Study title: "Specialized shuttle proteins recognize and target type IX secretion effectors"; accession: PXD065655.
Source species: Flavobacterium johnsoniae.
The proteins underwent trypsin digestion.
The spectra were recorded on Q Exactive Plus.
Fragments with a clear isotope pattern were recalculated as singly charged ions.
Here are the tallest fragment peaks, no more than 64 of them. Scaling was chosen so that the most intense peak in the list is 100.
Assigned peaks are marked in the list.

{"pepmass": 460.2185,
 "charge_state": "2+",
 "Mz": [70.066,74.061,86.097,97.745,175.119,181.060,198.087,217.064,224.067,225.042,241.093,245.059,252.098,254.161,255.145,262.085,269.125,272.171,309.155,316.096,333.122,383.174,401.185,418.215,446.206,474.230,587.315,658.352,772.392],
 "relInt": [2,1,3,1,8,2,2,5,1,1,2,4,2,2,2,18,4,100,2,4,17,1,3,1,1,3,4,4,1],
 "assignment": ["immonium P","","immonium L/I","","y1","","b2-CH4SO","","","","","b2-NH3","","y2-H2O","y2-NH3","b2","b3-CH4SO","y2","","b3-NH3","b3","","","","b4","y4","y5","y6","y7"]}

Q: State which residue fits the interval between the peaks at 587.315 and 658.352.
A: The interval measures 71.037 and matches alanine (A), residue mass 71.037.

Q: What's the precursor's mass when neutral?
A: 918.422 Da, i.e. (m/z − 1.00728) × 2.

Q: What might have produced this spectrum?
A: M(+15.99)NALSDPR
Probability correct: 0.99

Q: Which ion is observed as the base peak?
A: The m/z 272.171 peak is y2, meaning the last 2 residues (PR), charge 1+.

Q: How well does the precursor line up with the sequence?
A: -0.5 ppm, based on a calculated m/z of 460.2187.

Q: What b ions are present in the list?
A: b2, b3 and b4.